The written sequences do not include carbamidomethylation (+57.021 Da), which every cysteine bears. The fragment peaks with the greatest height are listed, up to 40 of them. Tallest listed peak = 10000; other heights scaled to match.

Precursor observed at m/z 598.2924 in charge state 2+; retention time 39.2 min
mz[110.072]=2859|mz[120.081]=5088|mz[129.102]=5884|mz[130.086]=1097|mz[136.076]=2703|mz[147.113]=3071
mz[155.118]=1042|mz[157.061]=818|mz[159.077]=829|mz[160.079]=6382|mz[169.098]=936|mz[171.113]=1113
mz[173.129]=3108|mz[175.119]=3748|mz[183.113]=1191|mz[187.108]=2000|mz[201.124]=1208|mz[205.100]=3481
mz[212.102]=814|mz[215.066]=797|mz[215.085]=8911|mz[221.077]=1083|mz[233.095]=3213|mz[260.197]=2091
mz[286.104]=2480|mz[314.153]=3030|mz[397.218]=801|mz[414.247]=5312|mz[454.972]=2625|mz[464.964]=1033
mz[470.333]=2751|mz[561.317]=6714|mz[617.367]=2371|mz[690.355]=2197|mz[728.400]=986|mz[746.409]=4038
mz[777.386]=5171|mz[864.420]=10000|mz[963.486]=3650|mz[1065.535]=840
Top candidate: MTVSSEFPAAR (prob. 99%)
Modifications: none; Calculated mass: 1194.5703 Da; Mass error: -0.1 ppm; Bond coverage: 7 of 10; Protein: BCL-6 corepressor (BCOR, Q6W2J9); Protein positions: 377-387; Taxon: Homo sapiens; Neutral mass: 1194.570 Da; Stretches of unproven order: M1-T2, P8-A10
Labelled peaks: 864.42 -> y_8, 215.09 -> b_2-H2O, 561.32 -> y_5, 414.25 -> y_4, 777.39 -> y_7, 120.08 -> F immonium, 175.12 -> y_1, 963.49 -> y_9, 205.10 -> a_2, 233.10 -> b_2, 173.13 -> int. TV-CO, 314.15 -> b_3-H2O, 690.36 -> y_6, 187.11 -> int. VS, 201.12 -> int. TV, 183.11 -> int. TV-H2O, 169.10 -> int. PA, 397.22 -> y_4-NH3

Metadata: This sample is of Homo sapiens origin. Note that fragmentation was by HCD.